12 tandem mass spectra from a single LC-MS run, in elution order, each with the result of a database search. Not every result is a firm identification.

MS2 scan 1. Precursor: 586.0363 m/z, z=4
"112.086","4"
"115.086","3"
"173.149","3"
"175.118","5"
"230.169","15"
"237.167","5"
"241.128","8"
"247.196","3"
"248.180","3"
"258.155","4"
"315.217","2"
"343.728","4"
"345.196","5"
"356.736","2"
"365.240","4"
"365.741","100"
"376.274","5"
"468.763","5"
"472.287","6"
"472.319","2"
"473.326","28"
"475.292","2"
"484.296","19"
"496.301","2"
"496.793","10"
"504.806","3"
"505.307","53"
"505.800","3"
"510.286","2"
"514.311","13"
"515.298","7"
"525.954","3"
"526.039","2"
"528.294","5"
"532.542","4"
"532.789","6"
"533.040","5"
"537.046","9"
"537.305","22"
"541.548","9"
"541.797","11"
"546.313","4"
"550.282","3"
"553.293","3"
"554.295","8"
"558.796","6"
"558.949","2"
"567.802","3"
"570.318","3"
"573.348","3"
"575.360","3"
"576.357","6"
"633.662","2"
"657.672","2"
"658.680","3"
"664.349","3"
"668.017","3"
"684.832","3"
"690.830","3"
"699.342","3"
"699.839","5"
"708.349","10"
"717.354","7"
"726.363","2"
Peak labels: 376.274 -> y1; 473.326 -> y2; 237.167 -> y2++; 315.217 -> y3++; 365.741 -> y4++; 515.298 -> y7++; 345.196 -> b1; 356.736 -> y4-H2O++; 570.318 -> b3-H3PO4; 112.086 -> imm(R-NH3); 230.169 -> cleaved tag
Rank 1: [TMT6plex]-DRS[Phospho]PHRSS[Phospho]PSDTRPK[TMT6plex], probability 0.30; [TMT6plex]-DRS[Phospho]PHRSSPSDT[Phospho]RPK[TMT6plex], probability 0.25; [TMT6plex]-DRSPHRSS[Phospho]PSDT[Phospho]RPK[TMT6plex], probability 0.15; [TMT6plex]-DRS[Phospho]PHRS[Phospho]SPSDTRPK[TMT6plex], probability 0.05; another sequence or form, probability 0.25
Too few site-determining ions to place the modification firmly.
Observed mass: 2340.116 Da

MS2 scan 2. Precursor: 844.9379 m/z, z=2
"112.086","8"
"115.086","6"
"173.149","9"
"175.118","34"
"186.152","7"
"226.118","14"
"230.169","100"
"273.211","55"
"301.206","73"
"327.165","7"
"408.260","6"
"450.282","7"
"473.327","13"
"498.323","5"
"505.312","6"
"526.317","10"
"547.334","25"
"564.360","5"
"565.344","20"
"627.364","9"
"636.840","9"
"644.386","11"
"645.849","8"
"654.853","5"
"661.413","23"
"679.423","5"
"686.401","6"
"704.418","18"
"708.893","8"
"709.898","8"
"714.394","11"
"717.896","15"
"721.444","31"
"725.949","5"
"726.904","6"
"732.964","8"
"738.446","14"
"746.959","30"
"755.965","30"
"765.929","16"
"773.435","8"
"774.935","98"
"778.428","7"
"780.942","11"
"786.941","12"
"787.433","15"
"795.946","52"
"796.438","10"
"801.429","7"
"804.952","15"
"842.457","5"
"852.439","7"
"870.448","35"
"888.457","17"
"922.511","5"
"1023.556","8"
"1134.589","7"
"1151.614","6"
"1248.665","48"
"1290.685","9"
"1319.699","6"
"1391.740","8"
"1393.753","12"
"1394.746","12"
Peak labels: 175.118 -> y1; 721.444 -> y6; 301.206 -> b1; 526.317 -> b3; 627.364 -> b4; 714.394 -> b5; 801.429 -> b6; 704.418 -> y6-NH3; 1290.685 -> y12-H3PO4; 645.849 -> y12-H3PO4++; 870.448 -> b7-H3PO4; 708.893 -> b12-H3PO4++; 273.211 -> a1; 498.323 -> a3; 686.401 -> a5; 773.435 -> a6; 795.946 -> prec-H3PO4++; 327.165 -> int PQT; 450.282 -> int PPVR; 547.334 -> int PPPVR; 112.086 -> imm(R-NH3); 230.169 -> cleaved tag
Rank 1: [TMT6plex]-APQTSSS[Phospho]PPPVRR, probability 0.98
Cleavages seen: 7 of 12 | Observed mass: 1687.861 Da | Residues the ladder does not order: P2-Q3, P8-R12

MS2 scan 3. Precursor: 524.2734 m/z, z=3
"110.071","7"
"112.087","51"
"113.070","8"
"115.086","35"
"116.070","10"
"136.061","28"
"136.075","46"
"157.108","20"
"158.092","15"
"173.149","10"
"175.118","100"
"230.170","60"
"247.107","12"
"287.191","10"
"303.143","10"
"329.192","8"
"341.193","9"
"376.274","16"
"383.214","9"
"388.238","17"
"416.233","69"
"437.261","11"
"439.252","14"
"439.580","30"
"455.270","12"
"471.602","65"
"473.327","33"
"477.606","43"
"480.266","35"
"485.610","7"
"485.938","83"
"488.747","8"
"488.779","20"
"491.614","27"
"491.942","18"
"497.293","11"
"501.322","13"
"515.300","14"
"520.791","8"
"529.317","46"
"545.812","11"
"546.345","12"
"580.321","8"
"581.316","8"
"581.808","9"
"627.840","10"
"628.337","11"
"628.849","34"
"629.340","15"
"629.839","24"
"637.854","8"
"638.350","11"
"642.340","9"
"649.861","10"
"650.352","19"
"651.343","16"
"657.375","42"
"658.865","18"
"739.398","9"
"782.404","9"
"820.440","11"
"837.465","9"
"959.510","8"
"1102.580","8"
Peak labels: 175.118 -> y1; 287.191 -> b1; 416.233 -> b2; 529.317 -> b3; 657.375 -> b4; 820.440 -> b5; 157.108 -> y1-H2O; 158.092 -> y1-NH3; 497.293 -> y4-H3PO4; 959.510 -> b6-NH3; 649.861 -> b9-H3PO4++; 388.238 -> a2; 501.322 -> a3; 491.614 -> prec-H3PO4+++; 112.087 -> imm(R-NH3); 136.075 -> imm(Y); 230.170 -> cleaved tag
Rank 1: [TMT6plex]-GELQYRPS[Phospho]RR, probability 0.99
Cleavages seen: 6 of 9 | Observed mass: 1569.798 Da | Residues the ladder does not order: R6-R9

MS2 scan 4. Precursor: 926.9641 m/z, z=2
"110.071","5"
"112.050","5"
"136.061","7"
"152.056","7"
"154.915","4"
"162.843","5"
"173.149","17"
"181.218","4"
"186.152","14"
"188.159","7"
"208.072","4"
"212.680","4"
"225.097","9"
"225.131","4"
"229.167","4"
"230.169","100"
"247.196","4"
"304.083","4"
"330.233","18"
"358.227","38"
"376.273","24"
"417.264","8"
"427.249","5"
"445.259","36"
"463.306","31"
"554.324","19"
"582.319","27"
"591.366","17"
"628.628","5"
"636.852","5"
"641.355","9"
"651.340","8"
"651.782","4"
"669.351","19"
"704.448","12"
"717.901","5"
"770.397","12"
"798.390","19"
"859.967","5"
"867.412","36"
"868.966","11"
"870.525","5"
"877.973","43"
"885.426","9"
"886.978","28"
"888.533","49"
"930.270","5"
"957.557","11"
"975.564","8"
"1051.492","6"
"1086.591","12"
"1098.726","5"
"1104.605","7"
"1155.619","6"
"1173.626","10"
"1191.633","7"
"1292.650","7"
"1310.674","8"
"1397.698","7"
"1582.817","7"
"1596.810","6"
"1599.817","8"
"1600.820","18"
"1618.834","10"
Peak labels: 376.273 -> y1; 463.306 -> y2; 591.366 -> y3; 704.448 -> y4; 888.533 -> y6; 358.227 -> b1; 445.259 -> b2; 582.319 -> b3; 669.351 -> b4; 798.390 -> b5; 870.525 -> y6-H2O; 957.557 -> y7-H3PO4; 1086.591 -> y8-H3PO4; 1173.626 -> y9-H3PO4; 1310.674 -> y10-H3PO4; 427.249 -> b2-H2O; 651.340 -> b4-H2O; 867.412 -> b6-H3PO4; 1051.492 -> b8-H3PO4; 1292.650 -> b10-H3PO4; 330.233 -> a1; 417.264 -> a2; 554.324 -> a3; 641.355 -> a4; 770.397 -> a5; 877.973 -> prec-H3PO4++; 225.097 -> int SH; 110.071 -> imm(H); 230.169 -> cleaved tag
Rank 1: [TMT6plex]-QSHSES[Phospho]PSLQSK[TMT6plex], probability 0.95
Cleavages seen: 10 of 11 | Observed mass: 1851.914 Da | Residues the ladder does not order: P7-S8

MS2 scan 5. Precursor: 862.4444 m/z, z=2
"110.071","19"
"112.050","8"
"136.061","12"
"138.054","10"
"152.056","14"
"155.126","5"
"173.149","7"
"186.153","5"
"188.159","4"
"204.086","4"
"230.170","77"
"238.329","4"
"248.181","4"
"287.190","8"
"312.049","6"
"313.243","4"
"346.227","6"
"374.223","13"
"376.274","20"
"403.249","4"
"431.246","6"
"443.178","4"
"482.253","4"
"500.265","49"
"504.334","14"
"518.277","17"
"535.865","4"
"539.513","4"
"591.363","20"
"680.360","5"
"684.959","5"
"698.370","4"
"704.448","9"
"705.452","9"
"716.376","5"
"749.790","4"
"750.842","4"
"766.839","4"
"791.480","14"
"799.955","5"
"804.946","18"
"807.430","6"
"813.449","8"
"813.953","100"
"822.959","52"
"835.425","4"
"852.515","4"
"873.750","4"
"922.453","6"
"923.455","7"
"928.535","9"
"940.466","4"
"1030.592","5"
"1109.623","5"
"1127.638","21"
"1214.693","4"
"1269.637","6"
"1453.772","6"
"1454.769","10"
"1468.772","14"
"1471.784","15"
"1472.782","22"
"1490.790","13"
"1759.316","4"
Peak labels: 376.274 -> y1; 504.334 -> y2; 591.363 -> y3; 704.448 -> y4; 791.480 -> y5; 928.535 -> y6; 287.190 -> b1; 374.223 -> b2; 431.246 -> b3; 518.277 -> b4; 500.265 -> b4-H2O; 698.370 -> b6-H3PO4; 835.425 -> b7-H3PO4; 922.453 -> b8-H3PO4; 346.227 -> a2; 403.249 -> a3; 813.449 -> prec-H3PO4++; 110.071 -> imm(H); 230.170 -> cleaved tag
Rank 1: [TMT6plex]-GSGSPT[Phospho]HSLSQK[TMT6plex], probability 0.60; [TMT6plex]-GSGS[Phospho]PTHSLSQK[TMT6plex], probability 0.35
Too few site-determining ions to place the modification firmly.
Observed mass: 1722.874 Da

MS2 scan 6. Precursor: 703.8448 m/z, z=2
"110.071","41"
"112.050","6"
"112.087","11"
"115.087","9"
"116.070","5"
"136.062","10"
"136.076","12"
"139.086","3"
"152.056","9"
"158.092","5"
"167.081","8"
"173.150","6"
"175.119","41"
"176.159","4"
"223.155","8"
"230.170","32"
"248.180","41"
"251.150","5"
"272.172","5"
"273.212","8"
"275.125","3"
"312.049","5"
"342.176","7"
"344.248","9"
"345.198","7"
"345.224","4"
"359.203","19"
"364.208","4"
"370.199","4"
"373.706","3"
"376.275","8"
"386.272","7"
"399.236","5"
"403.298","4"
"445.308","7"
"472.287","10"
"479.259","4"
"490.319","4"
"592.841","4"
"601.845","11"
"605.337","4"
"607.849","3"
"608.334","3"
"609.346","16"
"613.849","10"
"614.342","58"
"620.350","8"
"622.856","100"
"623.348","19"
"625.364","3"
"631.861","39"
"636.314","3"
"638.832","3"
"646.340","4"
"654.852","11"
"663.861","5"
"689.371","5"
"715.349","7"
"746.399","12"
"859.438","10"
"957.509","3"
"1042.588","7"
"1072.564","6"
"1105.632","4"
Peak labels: 175.119 -> y1; 345.224 -> y3; 386.272 -> b1; 620.350 -> b3; 158.092 -> y1-NH3; 689.371 -> b4-H3PO4; 445.308 -> a2; 654.852 -> prec-H3PO4++; 112.087 -> imm(R-NH3); 230.170 -> cleaved tag
Rank 1: [TMT6plex]-RSM[Oxidation]S[Phospho]FQGIR, probability 0.80; [TMT6plex]-RS[Phospho]M[Oxidation]SFQGIR, probability 0.10
Too few site-determining ions to place the modification firmly.
Observed mass: 1405.675 Da

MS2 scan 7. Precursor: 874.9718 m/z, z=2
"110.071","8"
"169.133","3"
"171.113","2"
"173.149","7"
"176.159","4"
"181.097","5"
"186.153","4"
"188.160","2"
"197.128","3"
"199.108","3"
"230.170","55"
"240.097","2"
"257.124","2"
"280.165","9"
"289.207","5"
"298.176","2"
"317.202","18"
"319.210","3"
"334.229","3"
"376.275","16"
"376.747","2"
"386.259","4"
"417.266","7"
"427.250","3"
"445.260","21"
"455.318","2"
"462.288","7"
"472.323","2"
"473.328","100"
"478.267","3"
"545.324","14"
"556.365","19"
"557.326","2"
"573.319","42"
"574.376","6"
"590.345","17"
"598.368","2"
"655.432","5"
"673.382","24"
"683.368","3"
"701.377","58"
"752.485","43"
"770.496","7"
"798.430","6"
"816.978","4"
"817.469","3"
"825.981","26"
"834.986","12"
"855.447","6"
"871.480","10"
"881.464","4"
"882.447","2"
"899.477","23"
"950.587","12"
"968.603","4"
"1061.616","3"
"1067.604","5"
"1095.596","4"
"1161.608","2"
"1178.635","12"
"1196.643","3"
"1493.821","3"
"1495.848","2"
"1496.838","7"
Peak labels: 376.275 -> y1; 473.328 -> y2; 317.202 -> b1; 445.260 -> b2; 573.319 -> b3; 701.377 -> b4; 798.430 -> b5; 899.477 -> b6; 1095.596 -> b8; 455.318 -> y2-H2O; 556.365 -> y3-H3PO4; 655.432 -> y4-H3PO4; 752.485 -> y5-H3PO4; 376.747 -> y5-H3PO4++; 950.587 -> y7-H3PO4; 427.250 -> b2-H2O; 683.368 -> b4-H2O; 881.464 -> b6-H2O; 882.447 -> b6-NH3; 1178.635 -> b9-H3PO4; 289.207 -> a1; 417.266 -> a2; 545.324 -> a3; 673.382 -> a4; 871.480 -> a6; 1067.604 -> a8; 825.981 -> prec-H3PO4++; 169.133 -> int PV-CO; 171.113 -> int PT-CO; 181.097 -> int PT-H2O; 197.128 -> int PV; 199.108 -> int PT; 257.124 -> int QQ; 280.165 -> int TPV-H2O; 298.176 -> int TPV; 230.170 -> cleaved tag
Rank 1: [TMT6plex]-SQQQPTPVT[Phospho]PK[TMT6plex], probability 0.99
Cleavages seen: 9 of 10 | Observed mass: 1747.929 Da | Residues the ladder does not order: P7-V8

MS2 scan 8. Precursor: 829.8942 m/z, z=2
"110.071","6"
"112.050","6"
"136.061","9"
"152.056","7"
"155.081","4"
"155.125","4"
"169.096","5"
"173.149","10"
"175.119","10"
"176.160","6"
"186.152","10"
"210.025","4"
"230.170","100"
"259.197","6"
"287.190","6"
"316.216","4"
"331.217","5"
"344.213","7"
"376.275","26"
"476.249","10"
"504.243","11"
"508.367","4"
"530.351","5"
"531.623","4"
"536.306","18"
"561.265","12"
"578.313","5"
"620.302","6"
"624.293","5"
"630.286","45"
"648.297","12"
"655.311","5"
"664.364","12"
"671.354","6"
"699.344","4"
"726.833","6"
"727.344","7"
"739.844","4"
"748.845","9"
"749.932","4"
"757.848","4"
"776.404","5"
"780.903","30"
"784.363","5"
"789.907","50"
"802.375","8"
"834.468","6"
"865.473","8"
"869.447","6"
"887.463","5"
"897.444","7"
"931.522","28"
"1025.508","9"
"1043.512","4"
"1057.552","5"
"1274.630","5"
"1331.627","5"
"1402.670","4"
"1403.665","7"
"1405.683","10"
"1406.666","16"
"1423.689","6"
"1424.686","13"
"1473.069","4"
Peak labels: 376.275 -> y1; 536.306 -> y2; 664.364 -> y3; 834.468 -> y5; 931.522 -> y6; 287.190 -> b1; 344.213 -> b2; 504.243 -> b3; 561.265 -> b4; 630.286 -> b5-H3PO4; 727.344 -> b6-H3PO4; 784.363 -> b7-H3PO4; 897.444 -> b8-H3PO4; 1025.508 -> b9-H3PO4; 259.197 -> a1; 316.216 -> a2; 476.249 -> a3; 780.903 -> prec-H3PO4++; 230.170 -> cleaved tag
Rank 1: [TMT6plex]-GGC[Carbamidomethyl]GS[Phospho]PGLQC[Carbamidomethyl]K[TMT6plex], probability 0.99
Cleavages seen: 9 of 10 | Observed mass: 1657.774 Da | Residues the ladder does not order: G7-L8

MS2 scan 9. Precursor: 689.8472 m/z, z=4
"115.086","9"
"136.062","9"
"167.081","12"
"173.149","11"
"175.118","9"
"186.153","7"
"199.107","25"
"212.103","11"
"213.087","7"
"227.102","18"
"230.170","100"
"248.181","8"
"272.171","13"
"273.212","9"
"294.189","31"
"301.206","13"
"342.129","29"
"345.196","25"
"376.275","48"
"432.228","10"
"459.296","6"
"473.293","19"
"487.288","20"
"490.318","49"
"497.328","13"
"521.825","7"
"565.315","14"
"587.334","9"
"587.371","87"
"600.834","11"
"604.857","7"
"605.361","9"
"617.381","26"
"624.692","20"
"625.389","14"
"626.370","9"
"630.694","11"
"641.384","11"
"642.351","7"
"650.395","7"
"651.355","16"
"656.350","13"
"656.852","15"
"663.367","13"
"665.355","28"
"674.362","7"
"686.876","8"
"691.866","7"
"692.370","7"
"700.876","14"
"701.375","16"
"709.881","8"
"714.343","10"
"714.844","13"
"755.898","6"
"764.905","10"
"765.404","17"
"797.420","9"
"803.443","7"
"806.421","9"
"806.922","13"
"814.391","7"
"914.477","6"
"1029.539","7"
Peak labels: 376.275 -> y1; 490.318 -> y2; 587.371 -> y3; 294.189 -> y3++; 803.443 -> y5; 1029.539 -> y7; 345.196 -> b1; 432.228 -> b2; 487.288 -> b5++; 714.343 -> b9++; 473.293 -> y2-NH3; 914.477 -> y6-H2O; 565.315 -> b7-H3PO4++; 600.834 -> b8-H3PO4++; 700.876 -> b10-H3PO4++; 764.905 -> b11-H3PO4++; 342.129 -> int PED; 230.170 -> cleaved tag; 701.375 -> b10-H3PO4++ iso1; 714.844 -> b9++ iso1; 765.404 -> b11-H3PO4++ iso1
Rank 1: [TMT6plex]-DSPSK[TMT6plex]SS[Phospho]AEAQTPEDTPNK[TMT6plex], probability 0.55; [TMT6plex]-DSPSK[TMT6plex]S[Phospho]SAEAQTPEDTPNK[TMT6plex], probability 0.40
Too few site-determining ions to place the modification firmly.
Observed mass: 2755.360 Da

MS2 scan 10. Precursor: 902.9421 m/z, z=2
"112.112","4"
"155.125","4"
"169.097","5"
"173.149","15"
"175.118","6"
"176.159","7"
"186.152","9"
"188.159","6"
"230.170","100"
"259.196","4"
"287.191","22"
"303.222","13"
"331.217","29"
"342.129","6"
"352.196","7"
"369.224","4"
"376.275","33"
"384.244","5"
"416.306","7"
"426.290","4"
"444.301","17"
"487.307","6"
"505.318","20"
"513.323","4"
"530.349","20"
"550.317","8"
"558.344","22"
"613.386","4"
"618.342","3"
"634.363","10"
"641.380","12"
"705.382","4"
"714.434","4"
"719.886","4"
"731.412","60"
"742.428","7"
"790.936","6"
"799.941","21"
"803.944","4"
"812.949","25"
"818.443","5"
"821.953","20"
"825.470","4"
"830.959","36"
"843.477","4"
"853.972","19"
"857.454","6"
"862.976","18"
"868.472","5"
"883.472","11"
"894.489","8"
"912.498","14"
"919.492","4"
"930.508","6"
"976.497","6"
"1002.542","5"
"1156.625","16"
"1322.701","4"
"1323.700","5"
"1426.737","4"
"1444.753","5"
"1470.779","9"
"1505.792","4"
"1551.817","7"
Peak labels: 376.275 -> y1; 505.318 -> y2; 634.363 -> y3; 731.412 -> y4; 818.443 -> y5; 919.492 -> y6; 331.217 -> b1; 444.301 -> b2; 558.344 -> b3; 705.382 -> b4; 487.307 -> y2-H2O; 426.290 -> b2-H2O; 641.380 -> b4-CH4SO; 976.497 -> b7-H3PO4; 303.222 -> a1; 416.306 -> a2; 530.349 -> a3; 230.170 -> cleaved tag
Rank 1: [TMT6plex]-TLNM[Oxidation]T[Phospho]TSPEEK[TMT6plex], probability 0.95
Cleavages seen: 10 of 10 | Observed mass: 1803.870 Da | Residues the ladder does not order: none

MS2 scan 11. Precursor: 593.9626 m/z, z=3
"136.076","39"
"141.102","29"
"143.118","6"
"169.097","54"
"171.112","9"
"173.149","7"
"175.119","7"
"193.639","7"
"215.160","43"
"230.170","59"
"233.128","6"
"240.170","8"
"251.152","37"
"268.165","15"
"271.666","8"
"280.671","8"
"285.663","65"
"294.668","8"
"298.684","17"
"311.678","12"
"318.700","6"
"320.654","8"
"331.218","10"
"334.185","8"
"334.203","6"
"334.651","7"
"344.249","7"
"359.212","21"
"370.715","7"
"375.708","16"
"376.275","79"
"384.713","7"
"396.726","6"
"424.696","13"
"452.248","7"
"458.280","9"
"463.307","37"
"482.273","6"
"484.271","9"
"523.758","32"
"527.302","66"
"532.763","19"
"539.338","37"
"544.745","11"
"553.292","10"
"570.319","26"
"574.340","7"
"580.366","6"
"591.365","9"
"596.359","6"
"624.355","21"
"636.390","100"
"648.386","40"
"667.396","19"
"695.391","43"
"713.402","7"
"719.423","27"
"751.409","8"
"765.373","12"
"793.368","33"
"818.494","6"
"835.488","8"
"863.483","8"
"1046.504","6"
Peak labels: 376.275 -> y1; 539.338 -> y2; 636.390 -> y3; 318.700 -> y3++; 193.639 -> b1++; 251.152 -> b2++; 334.651 -> b3++; 484.271 -> b2-NH3; 570.319 -> b3-H3PO4; 285.663 -> b3-H3PO4++; 334.185 -> b4-H3PO4++; 384.713 -> b5-H3PO4++; 424.696 -> b5-H2O++; 1046.504 -> b7-H3PO4; 523.758 -> b7-H3PO4++; 136.076 -> imm(Y); 230.170 -> cleaved tag
Rank 1: [TMT6plex]-RDS[Phospho]PTYDPYK[TMT6plex], probability 0.99
Cleavages seen: 6 of 9 | Observed mass: 1778.866 Da | Residues the ladder does not order: P4-D7

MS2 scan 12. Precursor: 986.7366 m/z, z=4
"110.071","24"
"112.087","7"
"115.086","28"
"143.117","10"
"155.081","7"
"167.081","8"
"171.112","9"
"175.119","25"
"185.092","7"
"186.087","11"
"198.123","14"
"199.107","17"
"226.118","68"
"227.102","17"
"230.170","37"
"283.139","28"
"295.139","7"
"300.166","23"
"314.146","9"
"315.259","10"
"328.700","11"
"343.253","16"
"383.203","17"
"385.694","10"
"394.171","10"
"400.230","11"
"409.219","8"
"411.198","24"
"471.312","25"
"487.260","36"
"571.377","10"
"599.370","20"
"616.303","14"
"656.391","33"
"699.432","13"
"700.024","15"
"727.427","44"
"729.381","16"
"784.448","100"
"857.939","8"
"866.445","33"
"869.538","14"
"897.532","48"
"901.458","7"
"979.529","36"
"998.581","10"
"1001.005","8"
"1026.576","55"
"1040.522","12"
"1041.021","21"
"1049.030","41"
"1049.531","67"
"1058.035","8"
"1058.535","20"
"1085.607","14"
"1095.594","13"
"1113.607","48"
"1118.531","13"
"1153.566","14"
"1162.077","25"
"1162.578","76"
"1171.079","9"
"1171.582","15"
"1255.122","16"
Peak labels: 175.119 -> y1; 400.230 -> y3; 487.260 -> y4; 616.303 -> y5; 729.381 -> y6; 866.445 -> y7; 979.529 -> y8; 343.253 -> b1; 471.312 -> b2; 599.370 -> b3; 656.391 -> b4; 727.427 -> b5; 784.448 -> b6; 897.532 -> b7; 1026.576 -> b8; 1113.607 -> b9; 383.203 -> y3-NH3; 857.939 -> y14-NH3++; 1049.030 -> y19-H3PO4++; 1162.077 -> y21-H3PO4++; 1095.594 -> b9-H2O; 315.259 -> a1; 571.377 -> a3; 699.432 -> a5; 869.538 -> a7; 998.581 -> a8; 1085.607 -> a9; 143.117 -> int GL-CO; 155.081 -> int PG; 167.081 -> int SP-H2O; 171.112 -> int GL; 185.092 -> int SP; 186.087 -> int QG; 198.123 -> int PQ-CO; 199.107 -> int PE-CO; 226.118 -> int PQ; 227.102 -> int PE; 283.139 -> int PQG; 314.146 -> int QQG; 411.198 -> int PQGQ; 110.071 -> imm(H); 112.087 -> imm(R-NH3); 230.170 -> cleaved tag; 1049.531 -> y19-H3PO4++ iso1
Rank 1: [TMT6plex]-LQQGAGLESPQGQPEPGAAS[Phospho]PQRQQDLHLESPQR, probability 0.98
Cleavages seen: 16 of 33 | Observed mass: 3942.917 Da | Residues the ladder does not order: P10-D26, P32-Q33

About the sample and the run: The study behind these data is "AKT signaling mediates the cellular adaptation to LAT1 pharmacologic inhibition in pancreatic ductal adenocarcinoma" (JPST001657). Sample from Homo sapiens. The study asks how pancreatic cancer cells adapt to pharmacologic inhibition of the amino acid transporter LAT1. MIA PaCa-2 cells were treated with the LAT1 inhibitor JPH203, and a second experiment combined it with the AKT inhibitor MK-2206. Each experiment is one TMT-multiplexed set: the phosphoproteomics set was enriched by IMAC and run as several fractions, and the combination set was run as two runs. Peptides were generated by digestion with trypsin. Data were collected on Q Exactive.